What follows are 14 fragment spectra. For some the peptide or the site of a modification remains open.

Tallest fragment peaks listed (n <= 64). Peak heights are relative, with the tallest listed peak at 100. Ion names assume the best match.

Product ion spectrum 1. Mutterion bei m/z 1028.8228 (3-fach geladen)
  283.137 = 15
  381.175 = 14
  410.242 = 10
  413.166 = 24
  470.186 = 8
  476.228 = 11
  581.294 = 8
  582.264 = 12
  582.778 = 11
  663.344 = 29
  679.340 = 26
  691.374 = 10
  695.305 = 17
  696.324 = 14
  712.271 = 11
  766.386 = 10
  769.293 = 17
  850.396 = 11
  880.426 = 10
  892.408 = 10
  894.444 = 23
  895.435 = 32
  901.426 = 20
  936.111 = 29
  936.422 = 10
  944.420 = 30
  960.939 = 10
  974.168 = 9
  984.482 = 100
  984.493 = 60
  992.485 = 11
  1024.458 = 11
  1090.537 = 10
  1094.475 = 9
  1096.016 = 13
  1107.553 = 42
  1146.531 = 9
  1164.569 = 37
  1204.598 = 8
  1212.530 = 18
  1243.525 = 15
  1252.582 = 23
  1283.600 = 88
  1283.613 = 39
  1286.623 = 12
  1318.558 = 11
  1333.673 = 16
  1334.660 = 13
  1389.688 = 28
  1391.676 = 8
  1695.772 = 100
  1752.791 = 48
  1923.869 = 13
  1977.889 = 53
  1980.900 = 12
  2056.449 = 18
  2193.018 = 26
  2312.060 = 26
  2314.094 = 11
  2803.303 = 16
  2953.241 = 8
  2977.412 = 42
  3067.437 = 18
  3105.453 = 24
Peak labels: 283.137 b3+; 413.166 int P[Oxidation]P[Oxidation]GE; 470.186 int P[Oxidation]GEP[Oxidation]G; 581.294 b6+; 766.386 b8+; 894.444 b9+; 960.939 y20++; 984.493 y10+; 1090.537 b12-NH3+; 1096.016 y24++; 1107.553 b12+; 1164.569 b13+; 1252.582 y27++; 1283.600 y13+; 1389.688 b16+; 1695.772 y17+; 1752.791 y18+; 1977.889 y21+
Assignment: GPQGLQGQQGGVGPAGP[Oxidation]P[Oxidation]GEP[Oxidation]GEP[Oxidation]GPMGPIGSR
Reliability: 0.30

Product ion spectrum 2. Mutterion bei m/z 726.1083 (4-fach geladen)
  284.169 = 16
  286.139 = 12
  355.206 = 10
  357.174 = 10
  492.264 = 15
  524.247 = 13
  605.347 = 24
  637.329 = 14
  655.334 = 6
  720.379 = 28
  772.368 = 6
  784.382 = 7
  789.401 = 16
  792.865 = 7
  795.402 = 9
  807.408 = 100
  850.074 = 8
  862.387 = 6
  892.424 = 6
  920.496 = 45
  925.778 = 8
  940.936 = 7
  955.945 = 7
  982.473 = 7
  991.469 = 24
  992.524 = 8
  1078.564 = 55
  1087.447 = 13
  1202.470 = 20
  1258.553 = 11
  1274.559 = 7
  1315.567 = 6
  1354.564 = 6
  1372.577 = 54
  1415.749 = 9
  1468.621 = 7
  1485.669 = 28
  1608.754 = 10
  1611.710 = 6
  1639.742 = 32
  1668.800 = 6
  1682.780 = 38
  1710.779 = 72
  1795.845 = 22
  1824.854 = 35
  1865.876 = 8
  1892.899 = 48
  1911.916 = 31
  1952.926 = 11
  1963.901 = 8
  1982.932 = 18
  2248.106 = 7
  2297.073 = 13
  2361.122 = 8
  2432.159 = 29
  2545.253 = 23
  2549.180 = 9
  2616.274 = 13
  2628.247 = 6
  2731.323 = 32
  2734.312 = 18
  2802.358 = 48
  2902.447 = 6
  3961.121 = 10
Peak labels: 284.169 y2+; 286.139 b3+; 355.206 y3+; 357.174 b4+; 492.264 y4+; 605.347 y5+; 637.329 b7-H2O+; 655.334 b7+; 720.379 y6+; 789.401 y7-H2O+; 807.408 y7+; 920.496 y8+; 955.945 b20++; 982.473 b21-H2O++; 991.469 b21++; 1078.564 y10+; 1354.564 b14-H2O+; 1372.577 b14+; 1468.621 b15-NH3+; 1485.669 b15+; 1639.742 b17+; 1682.780 a18+; 1710.779 b18+; 1892.899 b20-H2O+; 1963.901 b21-H2O+; 2297.073 b24+; 2361.122 y23+; 2432.159 y24+; 2545.253 y25+; 2616.274 y26+; 2731.323 y27+; 2802.358 y28+
Assignment: VADALANAAGHLDDLPGALSALSDLHAHK with a calcium ion in place of two protons (+37.947 Da); the site is not settled
Reliability: 0.90

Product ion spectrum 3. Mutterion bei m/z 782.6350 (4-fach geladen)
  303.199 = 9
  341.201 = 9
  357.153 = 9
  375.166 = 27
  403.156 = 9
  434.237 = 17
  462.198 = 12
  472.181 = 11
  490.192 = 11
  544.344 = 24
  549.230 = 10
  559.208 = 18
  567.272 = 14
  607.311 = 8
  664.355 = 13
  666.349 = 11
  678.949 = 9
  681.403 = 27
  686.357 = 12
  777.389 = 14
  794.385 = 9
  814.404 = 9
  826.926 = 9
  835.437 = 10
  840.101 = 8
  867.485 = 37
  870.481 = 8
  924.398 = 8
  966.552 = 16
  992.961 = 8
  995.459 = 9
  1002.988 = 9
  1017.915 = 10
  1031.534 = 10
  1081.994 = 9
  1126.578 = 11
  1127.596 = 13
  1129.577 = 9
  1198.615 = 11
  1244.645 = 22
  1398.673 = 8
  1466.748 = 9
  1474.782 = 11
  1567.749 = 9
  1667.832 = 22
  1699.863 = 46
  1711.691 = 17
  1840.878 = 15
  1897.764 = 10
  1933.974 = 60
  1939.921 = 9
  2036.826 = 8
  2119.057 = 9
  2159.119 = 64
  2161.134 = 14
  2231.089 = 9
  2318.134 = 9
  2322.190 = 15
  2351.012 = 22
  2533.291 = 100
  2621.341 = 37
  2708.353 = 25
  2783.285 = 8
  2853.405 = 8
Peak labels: 303.199 y3+; 341.201 y6++; 375.166 int PNY; 403.156 b4-H2O+; 462.198 int SPNY; 490.192 b5-H2O+; 544.344 y5+; 681.403 y6+; 686.357 int PKPHPE; 867.485 y7+; 966.552 y8+; 992.961 b18-NH3++; 1031.534 y17++; 1126.578 y9+; 1699.863 y14+; 1933.974 y16+; 2159.119 y18+; 2322.190 y19+; 2533.291 y21+
Assignment: EGSFSSPNYPKPHPELAYC[Carbamidomethyl]VWHIQVGK
Reliability: 0.90
Chemical formula: C144H207N37O40S
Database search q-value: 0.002
Peptide ends: one end was not made by the enzyme
Stretches of unproven order: E1-S6, P7-N8, P12-H13, P14-Y18, I23-Q24, V25-K27

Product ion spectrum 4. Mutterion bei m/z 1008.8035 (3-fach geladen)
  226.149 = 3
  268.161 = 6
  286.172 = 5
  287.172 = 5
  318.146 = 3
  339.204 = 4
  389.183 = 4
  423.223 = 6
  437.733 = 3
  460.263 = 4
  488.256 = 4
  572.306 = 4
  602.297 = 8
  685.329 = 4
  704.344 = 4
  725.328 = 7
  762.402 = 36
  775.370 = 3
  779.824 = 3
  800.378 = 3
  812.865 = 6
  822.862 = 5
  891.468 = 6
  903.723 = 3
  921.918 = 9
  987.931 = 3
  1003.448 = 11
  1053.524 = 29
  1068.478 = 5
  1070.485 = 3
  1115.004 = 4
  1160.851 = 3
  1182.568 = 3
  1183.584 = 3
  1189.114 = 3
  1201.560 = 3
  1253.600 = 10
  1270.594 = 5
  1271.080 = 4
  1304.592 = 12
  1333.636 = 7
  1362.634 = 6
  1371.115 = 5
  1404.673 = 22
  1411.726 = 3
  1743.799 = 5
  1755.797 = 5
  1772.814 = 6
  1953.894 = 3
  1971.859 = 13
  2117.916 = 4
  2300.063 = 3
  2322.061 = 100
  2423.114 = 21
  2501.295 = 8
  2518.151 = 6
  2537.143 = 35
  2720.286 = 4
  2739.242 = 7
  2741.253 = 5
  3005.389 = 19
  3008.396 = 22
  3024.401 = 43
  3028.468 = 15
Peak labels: 268.161 b3-H2O+; 286.172 b3+; 318.146 int SVM; 389.183 int YQP; 423.223 y3+; 488.256 b5+; 602.297 b6+; 685.329 b7-H2O+; 762.402 y6+; 1053.524 y8+; 1182.568 y9+; 1253.600 y10+; 1304.592 y23++; 1755.797 y14+; 1971.859 b19+; 2117.916 b20-NH3+; 2322.061 y20+; 2423.114 y21+; 2537.143 y22+; 2739.242 y24+; 3024.401 p+
Assignment: VSVMANTPSGPVEAFDFAEYQPELFEK plus a sodium ion in place of a proton (+21.982 Da), site not determined
Reliability: 0.40

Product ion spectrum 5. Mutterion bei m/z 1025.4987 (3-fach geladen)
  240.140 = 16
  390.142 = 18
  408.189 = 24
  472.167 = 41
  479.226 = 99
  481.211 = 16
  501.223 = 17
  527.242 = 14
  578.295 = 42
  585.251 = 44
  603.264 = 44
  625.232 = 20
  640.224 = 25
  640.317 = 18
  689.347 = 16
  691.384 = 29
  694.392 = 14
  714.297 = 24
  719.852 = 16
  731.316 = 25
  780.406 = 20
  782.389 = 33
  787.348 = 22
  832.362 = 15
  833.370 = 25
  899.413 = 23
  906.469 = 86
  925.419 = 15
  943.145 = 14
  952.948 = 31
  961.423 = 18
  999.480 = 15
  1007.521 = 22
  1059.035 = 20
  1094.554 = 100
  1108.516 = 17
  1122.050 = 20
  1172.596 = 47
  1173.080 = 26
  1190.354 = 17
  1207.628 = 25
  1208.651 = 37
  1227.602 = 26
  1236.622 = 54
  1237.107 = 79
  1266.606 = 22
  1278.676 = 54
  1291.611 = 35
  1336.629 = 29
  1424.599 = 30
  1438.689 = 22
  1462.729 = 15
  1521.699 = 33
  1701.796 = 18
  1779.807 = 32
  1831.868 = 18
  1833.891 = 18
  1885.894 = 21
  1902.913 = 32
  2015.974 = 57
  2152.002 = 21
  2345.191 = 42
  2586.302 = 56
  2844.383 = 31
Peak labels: no assignments
Assignment: unidentified

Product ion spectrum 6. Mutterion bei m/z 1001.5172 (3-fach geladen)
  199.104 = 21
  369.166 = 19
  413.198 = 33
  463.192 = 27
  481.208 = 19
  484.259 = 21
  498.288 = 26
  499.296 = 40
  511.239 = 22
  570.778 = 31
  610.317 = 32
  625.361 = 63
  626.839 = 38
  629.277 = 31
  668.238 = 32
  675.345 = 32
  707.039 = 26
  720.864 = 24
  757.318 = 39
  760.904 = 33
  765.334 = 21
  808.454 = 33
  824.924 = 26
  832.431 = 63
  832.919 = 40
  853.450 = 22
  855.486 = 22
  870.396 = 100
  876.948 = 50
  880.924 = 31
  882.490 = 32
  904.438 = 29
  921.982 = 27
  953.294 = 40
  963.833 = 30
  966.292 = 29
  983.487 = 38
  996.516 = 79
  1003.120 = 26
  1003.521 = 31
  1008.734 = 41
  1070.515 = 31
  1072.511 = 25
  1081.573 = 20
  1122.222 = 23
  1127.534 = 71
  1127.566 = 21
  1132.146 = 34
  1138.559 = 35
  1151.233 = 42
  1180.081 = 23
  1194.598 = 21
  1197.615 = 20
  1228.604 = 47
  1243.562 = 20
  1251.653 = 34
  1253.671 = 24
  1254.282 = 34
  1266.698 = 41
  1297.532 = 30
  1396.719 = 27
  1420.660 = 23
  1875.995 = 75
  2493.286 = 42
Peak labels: 463.192 y4-H2O+; 481.208 y4+; 610.317 b6+; 757.318 y6+; 765.334 b8-NH3+; 832.431 b16++; 870.396 y7+; 983.487 y8+; 1070.515 y9+; 1127.534 y10+; 1138.559 b11+; 1251.653 b12+; 1875.995 b18+
Assignment: NPGELVN[Deamidated]GKVEIPSDLLVGSIIEFSC[Carbamidomethyl]SK
Reliability: 0.80

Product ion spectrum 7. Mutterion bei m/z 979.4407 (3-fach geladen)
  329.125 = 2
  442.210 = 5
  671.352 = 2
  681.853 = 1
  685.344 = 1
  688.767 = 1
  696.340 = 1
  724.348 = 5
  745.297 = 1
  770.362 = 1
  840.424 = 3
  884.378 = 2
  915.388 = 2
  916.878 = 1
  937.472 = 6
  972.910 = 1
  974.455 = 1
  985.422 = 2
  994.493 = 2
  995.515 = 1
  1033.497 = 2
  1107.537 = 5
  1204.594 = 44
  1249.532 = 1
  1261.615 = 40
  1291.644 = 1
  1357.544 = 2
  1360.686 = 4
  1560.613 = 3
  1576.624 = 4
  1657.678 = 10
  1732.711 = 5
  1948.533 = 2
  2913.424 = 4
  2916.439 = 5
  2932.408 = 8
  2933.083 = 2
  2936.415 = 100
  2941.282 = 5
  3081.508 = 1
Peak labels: 329.125 b3+; 442.210 b4+; 724.348 b7+; 840.424 y10+; 884.378 b8+; 937.472 y11+; 985.422 b9+; 994.493 y12+; 1107.537 y13+; 1204.594 y14+; 1261.615 y15+; 1357.544 b12-NH3+; 1360.686 y16+; 1576.624 b14+; 1657.678 b15-H2O+; 1732.711 b16+
Assignment: C[Carbamidomethyl]PALPNAC[Carbamidomethyl]TC[Carbamidomethyl]TQDSVGPP[Oxidation]GPP[Oxidation]GPAGGP[Oxidation]GAK
Reliability: 0.35

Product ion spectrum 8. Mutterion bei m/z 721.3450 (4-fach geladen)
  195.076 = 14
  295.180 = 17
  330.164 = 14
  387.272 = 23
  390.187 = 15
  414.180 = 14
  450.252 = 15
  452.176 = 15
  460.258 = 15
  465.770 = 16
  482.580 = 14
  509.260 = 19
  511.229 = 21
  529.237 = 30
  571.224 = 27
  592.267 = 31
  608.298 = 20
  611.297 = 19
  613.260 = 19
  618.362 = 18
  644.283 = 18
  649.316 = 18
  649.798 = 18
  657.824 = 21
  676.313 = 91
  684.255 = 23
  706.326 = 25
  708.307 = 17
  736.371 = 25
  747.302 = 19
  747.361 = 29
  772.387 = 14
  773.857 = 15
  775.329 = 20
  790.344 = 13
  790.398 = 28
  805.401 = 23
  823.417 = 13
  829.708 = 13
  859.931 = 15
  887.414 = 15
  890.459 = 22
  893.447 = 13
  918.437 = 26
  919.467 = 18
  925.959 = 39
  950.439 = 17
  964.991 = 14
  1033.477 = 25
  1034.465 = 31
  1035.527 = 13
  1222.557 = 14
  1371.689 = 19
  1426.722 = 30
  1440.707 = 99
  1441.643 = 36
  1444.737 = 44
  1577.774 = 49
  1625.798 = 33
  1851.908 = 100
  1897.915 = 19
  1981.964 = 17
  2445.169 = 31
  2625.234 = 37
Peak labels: 509.260 y8++; 511.229 y4-NH3+; 613.260 b6+; 676.313 y11++; 747.361 y13++; 790.344 y6+; 918.437 y7+; 1222.557 b11-H2O+; 1441.643 b13-NH3+; 1897.915 y16+
Assignment: QEPGSNQEIKEFAAGYNVKFDMYSK at M+2
Reliability: 0.85
Chemical formula: C128H190N32O42S
Stretches of unproven order: Q1-N6, Q7-I9, K10-F12, G15-N17, F20-K25

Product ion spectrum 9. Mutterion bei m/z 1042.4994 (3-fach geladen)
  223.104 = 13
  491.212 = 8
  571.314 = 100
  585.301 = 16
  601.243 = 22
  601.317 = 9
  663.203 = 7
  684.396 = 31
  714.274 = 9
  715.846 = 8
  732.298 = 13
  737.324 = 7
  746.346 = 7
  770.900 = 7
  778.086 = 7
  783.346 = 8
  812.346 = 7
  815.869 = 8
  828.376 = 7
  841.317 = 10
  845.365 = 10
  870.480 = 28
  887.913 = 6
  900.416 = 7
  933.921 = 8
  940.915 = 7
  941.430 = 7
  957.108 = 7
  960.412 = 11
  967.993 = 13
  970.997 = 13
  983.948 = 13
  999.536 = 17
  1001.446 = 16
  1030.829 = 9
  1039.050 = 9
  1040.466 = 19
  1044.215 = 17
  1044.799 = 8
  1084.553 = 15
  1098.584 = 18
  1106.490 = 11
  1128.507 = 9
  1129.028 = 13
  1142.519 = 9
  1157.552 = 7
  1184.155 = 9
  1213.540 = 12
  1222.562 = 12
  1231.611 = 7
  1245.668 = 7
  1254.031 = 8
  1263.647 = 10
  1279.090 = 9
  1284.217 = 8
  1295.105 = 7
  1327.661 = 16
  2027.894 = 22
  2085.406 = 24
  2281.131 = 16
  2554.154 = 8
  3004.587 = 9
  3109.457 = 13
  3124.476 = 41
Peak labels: 571.314 y5+; 601.243 b5+; 684.396 y6+; 714.274 b6-H2O+; 732.298 b6+; 815.869 b14++; 845.365 b7+; 870.480 y7+; 940.915 b16++; 999.536 y8+; 1040.466 b9-H2O+; 1098.584 y9+; 1128.507 b19++; 1245.668 y10+; 2027.894 b17+; 2281.131 y19+
Assignment: EVDEQMLNVQN[Deamidated]KNSSYFVEWIPNNVK
Reliability: 0.40
Alternative assignments: EVDEQMLNVQNKN[Deamidated]SSYFVEWIPNNVK (confidence 0.30); EVDEQMLNVQ[Deamidated]NKNSSYFVEWIPNNVK (confidence 0.15)

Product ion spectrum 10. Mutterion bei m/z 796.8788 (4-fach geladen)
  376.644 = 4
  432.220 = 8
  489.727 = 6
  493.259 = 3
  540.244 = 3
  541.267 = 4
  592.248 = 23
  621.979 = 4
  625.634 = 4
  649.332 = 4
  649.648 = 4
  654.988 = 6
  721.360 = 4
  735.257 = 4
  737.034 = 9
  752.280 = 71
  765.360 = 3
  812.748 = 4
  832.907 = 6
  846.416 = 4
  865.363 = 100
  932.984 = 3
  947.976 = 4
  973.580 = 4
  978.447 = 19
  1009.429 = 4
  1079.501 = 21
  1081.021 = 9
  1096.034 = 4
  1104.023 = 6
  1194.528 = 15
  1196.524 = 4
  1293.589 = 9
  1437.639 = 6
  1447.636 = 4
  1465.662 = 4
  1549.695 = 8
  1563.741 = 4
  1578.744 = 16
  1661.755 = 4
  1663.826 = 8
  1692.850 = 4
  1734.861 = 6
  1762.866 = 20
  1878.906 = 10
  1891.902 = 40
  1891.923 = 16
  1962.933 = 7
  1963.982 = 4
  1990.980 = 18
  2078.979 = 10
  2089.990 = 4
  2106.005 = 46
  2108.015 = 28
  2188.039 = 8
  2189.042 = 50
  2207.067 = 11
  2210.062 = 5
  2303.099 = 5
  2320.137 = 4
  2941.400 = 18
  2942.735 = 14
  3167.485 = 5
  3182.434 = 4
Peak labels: 376.644 y5++; 432.220 y3+; 489.727 y7++; 592.248 y4+; 735.257 y5-NH3+; 752.280 y5+; 846.416 b15++; 865.363 y6+; 978.447 y7+; 1079.501 y8+; 1104.023 b20++; 1194.528 y9+; 1293.589 y10+; 1447.636 b13-H2O+; 1465.662 b13+; 1578.744 b14+; 1734.861 a16+; 1762.866 b16+; 1891.902 b17+; 1990.980 b18+; 2106.005 b19+; 2189.042 b20-H2O+; 2207.067 b20+; 2303.099 b21-NH3+; 2320.137 b21+
Assignment: M[Oxidation]GIDLVHDEAE[Dehydrated]KELLAEVDTILC[Carbamidomethyl]C[Carbamidomethyl]QER
Reliability: 0.25
Alternative assignments: M[Oxidation]GIDLVHDEAEKE[Dehydrated]LLAEVDTILC[Carbamidomethyl]C[Carbamidomethyl]QER (confidence 0.25); M[Oxidation]GIDLVHD[Dehydrated]EAEKELLAEVDTILC[Carbamidomethyl]C[Carbamidomethyl]QER (confidence 0.15); M[Oxidation]GIDLVHDE[Dehydrated]AEKELLAEVDTILC[Carbamidomethyl]C[Carbamidomethyl]QER (confidence 0.10)

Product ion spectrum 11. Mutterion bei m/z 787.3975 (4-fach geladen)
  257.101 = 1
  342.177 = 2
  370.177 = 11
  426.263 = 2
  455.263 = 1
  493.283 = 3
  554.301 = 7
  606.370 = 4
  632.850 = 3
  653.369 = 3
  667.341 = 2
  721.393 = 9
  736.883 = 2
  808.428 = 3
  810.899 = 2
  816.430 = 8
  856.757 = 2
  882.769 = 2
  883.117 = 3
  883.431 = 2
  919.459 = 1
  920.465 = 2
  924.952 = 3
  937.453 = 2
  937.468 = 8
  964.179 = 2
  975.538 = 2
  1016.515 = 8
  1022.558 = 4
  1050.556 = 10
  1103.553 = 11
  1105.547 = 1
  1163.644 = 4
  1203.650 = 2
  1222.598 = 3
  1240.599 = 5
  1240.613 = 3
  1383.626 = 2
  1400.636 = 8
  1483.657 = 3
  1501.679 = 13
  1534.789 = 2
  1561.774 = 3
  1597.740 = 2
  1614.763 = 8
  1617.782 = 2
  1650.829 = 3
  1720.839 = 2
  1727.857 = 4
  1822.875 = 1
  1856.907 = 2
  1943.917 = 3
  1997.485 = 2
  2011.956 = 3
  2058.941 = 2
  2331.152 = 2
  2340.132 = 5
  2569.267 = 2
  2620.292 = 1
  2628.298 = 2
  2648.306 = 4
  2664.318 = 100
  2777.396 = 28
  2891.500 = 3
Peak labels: 370.177 b3+; 493.283 int PARPA; 554.301 y4+; 606.370 int PARPAL; 653.369 y5+; 816.430 y6+; 964.179 y25+++; 975.538 b9+; 1016.515 y8+; 1103.553 y9+; 1203.650 b11+; 1222.598 y10-H2O+; 1240.613 y10+; 1383.626 y11-NH3+; 1400.636 y11+; 1483.657 y12-H2O+; 1501.679 y12+; 1597.740 y13-NH3+; 1614.763 y13+; 1727.857 y14+; 1856.907 y15+; 1943.917 y16+; 2058.941 y17+; 2331.152 b21+; 2340.132 y20+; 2664.318 y23+; 2777.396 y24+
Assignment: C[Pyro-carbamidomethyl]LILPARPALDSELLTC[Carbamidomethyl]HSAEYVEHLR
Reliability: 0.75

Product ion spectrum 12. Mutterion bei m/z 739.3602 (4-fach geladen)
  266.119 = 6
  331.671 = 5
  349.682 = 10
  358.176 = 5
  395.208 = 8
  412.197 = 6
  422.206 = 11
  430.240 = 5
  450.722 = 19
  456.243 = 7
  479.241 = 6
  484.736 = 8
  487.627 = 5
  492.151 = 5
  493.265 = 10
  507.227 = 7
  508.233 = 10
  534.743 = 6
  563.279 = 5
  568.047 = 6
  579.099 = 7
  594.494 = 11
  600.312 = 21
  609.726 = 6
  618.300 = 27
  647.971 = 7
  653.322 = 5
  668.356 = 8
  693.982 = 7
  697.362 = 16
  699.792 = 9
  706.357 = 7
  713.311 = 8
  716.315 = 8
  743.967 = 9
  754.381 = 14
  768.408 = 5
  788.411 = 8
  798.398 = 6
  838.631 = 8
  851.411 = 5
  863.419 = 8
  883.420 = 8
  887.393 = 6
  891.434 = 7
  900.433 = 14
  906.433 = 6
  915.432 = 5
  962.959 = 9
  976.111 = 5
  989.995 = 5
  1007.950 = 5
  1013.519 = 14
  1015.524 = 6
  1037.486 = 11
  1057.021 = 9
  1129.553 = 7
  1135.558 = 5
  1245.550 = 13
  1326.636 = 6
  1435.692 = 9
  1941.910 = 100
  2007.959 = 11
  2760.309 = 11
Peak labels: 358.176 b8++; 422.206 b9++; 430.240 y4+; 450.722 b10++; 507.227 int P[Oxidation]GAAGH; 600.312 y6+; 618.300 b7+; 647.971 y21+++; 697.362 y7+; 754.381 y8+; 883.420 y9+; 900.433 b10+; 906.433 y20-NH3++; 962.959 y21-NH3++; 1013.519 b11+; 1037.486 y11+; 1129.553 b25++; 1435.692 y15+; 1941.910 y21+; 2760.309 y30+
Assignment: GHP[Oxidation]GPVGPQGLP[Oxidation]GAAGHP[Oxidation]GVEGPEGPP[Oxidation]GPTGR
Reliability: 0.35

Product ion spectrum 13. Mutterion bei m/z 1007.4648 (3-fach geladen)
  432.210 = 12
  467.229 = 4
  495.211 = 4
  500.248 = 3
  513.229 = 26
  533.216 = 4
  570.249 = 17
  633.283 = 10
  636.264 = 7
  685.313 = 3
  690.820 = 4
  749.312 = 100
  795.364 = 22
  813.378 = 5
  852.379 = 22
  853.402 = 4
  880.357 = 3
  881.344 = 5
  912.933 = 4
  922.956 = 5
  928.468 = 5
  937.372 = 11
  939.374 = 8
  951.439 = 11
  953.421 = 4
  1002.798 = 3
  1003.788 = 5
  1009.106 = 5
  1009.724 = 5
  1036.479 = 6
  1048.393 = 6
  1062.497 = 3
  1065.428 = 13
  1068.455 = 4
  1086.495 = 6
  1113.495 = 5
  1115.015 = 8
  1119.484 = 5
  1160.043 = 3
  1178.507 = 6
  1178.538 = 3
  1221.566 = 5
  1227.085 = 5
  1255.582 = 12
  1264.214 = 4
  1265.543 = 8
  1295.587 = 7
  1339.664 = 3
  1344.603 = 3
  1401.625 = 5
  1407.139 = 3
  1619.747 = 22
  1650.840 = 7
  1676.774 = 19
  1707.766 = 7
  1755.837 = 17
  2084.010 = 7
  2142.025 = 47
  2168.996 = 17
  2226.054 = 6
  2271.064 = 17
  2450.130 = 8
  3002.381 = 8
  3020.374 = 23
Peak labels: 432.210 y4+; 495.211 b6-H2O+; 513.229 b6+; 533.216 y10++; 570.249 b7+; 633.283 y12++; 636.264 y6+; 685.313 y7-CH4SO+; 749.312 y7+; 795.364 b9+; 852.379 b10+; 880.357 y8+; 937.372 y9+; 951.439 y19++; 1036.479 y21++; 1048.393 y10-NH3+; 1062.497 b12+; 1065.428 y10+; 1113.495 y23++; 1178.507 y11+; 1265.543 y12+; 1344.603 b15+; 1401.625 b16+; 1619.747 y16+; 1676.774 y17+; 1755.837 b20+; 2084.010 b23+; 2168.996 y22+; 2226.054 y23+; 3020.374 p+
Assignment: GETGPAGPQGPP[Oxidation]GPQGPSGLSIQGMP[Oxidation]GM[Oxidation]P[Oxidation]GDK
Reliability: 0.70

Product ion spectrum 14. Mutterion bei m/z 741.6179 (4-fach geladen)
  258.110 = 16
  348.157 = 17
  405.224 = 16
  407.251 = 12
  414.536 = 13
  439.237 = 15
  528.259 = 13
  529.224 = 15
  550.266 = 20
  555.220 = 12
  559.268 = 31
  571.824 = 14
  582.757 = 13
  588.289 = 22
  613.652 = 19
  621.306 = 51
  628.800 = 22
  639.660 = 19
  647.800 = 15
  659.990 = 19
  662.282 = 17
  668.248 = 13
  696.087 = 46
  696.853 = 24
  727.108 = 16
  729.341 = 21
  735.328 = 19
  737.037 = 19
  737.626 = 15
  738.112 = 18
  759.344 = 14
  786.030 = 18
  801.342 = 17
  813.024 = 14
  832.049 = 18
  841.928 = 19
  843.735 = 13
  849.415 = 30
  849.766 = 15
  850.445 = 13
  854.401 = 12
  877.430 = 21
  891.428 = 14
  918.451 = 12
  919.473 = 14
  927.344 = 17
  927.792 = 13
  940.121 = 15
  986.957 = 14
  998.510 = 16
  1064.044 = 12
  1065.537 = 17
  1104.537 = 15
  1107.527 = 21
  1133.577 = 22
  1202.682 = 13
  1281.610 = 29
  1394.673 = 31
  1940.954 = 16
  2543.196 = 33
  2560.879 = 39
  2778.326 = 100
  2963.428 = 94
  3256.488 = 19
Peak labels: 414.536 y9+++; 621.306 y9++; 647.800 y10-H2O++; 841.928 y14++; 877.430 b8+; 918.451 y7+; 1104.537 y8+; 1281.610 b11+; 1394.673 b12+; 2543.196 y21+; 2963.428 p+
Assignment: ALHVGFDHFEQLLSGAHWMDQHFLK
Reliability: 0.85
Chemical formula: C138H195N37O35S
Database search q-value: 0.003
Peptide ends: one end was not made by the enzyme
Stretches of unproven order: A1-V4, G5-H8, F9-Q11, L13-A16, M19-K25

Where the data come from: Biological source: Mus musculus. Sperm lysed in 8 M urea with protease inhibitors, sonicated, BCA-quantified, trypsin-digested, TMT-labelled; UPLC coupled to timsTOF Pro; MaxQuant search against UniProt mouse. Protein cleavage by trypsin. Instrument used: timsTOF Pro. The peak lists were processed by MaxQuant, which moves fragments of known charge to their 1+ m/z.